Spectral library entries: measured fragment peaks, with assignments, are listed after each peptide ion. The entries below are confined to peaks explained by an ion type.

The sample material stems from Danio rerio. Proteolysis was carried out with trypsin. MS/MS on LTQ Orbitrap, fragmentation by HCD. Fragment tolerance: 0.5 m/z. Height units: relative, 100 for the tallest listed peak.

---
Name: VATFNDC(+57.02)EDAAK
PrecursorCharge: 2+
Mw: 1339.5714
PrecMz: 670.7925
x: [922.3,1069.4,1170.4,143.2,923.4,171.0,808.4,147.2,1171.5,535.3,272.2,1070.4,905.4,129.1,401.2,1241.4,289.3]
intensity: [100,41,40,35,34,34,23,21,21,19,18,17,17,16,14,13,12]
ann: ["y8","y9","y10","a2","y8 iso1","b2","y7 or b7","y1","y10 iso1","y9++","b3","y9 iso1","y8-NH3","y1-H2O","b4-H2O","y11","y3"]
Estimated probability: 0.99

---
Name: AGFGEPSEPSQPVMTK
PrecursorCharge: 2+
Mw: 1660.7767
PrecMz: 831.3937
x: [1200.6,1201.6,887.5,601.1,787.2,379.2,888.4,575.4,434.2,1016.4,248.2,1183.6,1329.7,1069.6]
intensity: [100,54,53,51,30,25,24,21,17,15,11,8,8,7]
ann: ["y11","y11 iso1","y8","y11++","y15-H2O++","y3","y8 iso1","y5","a5","y9","y2 or a3","y11-NH3","y12","b11-H2O"]
Estimated probability: 0.99

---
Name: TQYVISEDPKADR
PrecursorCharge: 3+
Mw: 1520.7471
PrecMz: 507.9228
x: [516.0,293.8,230.1,917.4,586.3,647.0,459.4,1030.5,565.4,918.4,136.1,1031.5,175.1,701.4,830.4,393.2,361.2,489.4,212.1,376.2,415.9,831.4,351.3,1129.6,899.4,1130.6]
intensity: [100,87,78,77,71,65,60,50,43,32,26,25,18,17,16,16,16,12,10,7,7,6,5,3,3,2]
ann: ["y9++","y5++","b2","y8","y5","y11++","y8++","y9","y10++","y8 iso1","imm Y","y9 iso1","y1","y6","y7","b3","y3","y4","b2-H2O","b3-NH3","y7++","y7 iso1","y6++","y10","y8-H2O","y10 iso1"]
Estimated probability: 0.99

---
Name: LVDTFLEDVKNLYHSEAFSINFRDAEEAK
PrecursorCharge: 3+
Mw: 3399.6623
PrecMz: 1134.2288
x: [185.2,213.2,328.2,129.0,429.3,218.1,1413.4,1713.8,1497.8,1292.5,1626.9,1185.3,1279.6,547.2,576.4,1079.5,1007.7,1498.7,1426.7,926.4,1121.3,1850.8,459.3,1851.8,136.0,558.3,1695.8,1062.5]
intensity: [100,49,42,33,30,29,28,27,26,22,22,22,21,20,20,20,19,18,18,15,14,14,13,12,12,11,11,11]
ann: ["a2","b2","b3","y1-H2O","b4","y2","y24++","y15","y13","y22++ or b22++","y14","y20++","y11","y5","b5","y9","y17++","y13 iso1","y12","y16++","y19++","y16","y4-NH3","y16 iso1","imm Y","b5-H2O","y15-H2O","y9-NH3"]
Estimated probability: 0.99